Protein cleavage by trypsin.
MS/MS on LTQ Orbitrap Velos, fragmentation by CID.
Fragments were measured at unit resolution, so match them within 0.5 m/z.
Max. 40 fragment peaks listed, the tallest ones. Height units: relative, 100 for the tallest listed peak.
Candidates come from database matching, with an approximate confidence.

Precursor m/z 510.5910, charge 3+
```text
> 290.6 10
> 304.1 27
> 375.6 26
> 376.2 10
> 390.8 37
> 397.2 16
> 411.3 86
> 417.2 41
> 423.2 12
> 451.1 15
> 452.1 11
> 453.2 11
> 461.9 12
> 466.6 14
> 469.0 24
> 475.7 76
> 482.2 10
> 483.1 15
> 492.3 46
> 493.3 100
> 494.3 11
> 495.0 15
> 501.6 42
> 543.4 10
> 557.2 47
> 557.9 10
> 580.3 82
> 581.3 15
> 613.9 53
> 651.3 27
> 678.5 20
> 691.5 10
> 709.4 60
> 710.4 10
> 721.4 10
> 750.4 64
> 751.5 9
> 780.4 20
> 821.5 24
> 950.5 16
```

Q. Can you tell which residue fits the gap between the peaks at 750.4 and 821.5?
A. Difference 71.1, in line with alanine (A) (residue mass 71.0).

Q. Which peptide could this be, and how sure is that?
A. {"DHAVLDVAEYLER": "99%"}

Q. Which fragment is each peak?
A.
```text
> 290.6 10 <?>
> 304.1 27 <y2>
> 375.6 26 <b7++>
> 376.2 10 <?>
> 390.8 37 <y6++>
> 397.2 16 <?>
> 411.3 86 <b8++>
> 417.2 41 <y3>
> 423.2 12 <b4>
> 451.1 15 <?>
> 452.1 11 <?>
> 453.2 11 <?>
> 461.9 12 <?>
> 466.6 14 <?>
> 469.0 24 <?>
> 475.7 76 <b9++>
> 482.2 10 <?>
> 483.1 15 <?>
> 492.3 46 <?>
> 493.3 100 <?>
> 494.3 11 <?>
> 495.0 15 <?>
> 501.6 42 <?>
> 543.4 10 <?>
> 557.2 47 <b10++>
> 557.9 10 <?>
> 580.3 82 <y4>
> 581.3 15 <y4 isotope>
> 613.9 53 <b11++>
> 651.3 27 <b6>
> 678.5 20 <b12++>
> 691.5 10 <?>
> 709.4 60 <y5>
> 710.4 10 <y5 isotope>
> 721.4 10 <?>
> 750.4 64 <b7>
> 751.5 9 <b7 isotope>
> 780.4 20 <y6>
> 821.5 24 <b8>
> 950.5 16 <b9>
```

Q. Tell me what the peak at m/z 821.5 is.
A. What appears at m/z 821.5 is b8, namely the first 8 residues (DHAVLDVA), charge 1+.

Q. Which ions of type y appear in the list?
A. y2, y3, y4, y5 and y6.

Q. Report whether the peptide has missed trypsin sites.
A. No missed sites.

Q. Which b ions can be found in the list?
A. b4, b6, b7, b8, b9, b10, b11 and b12.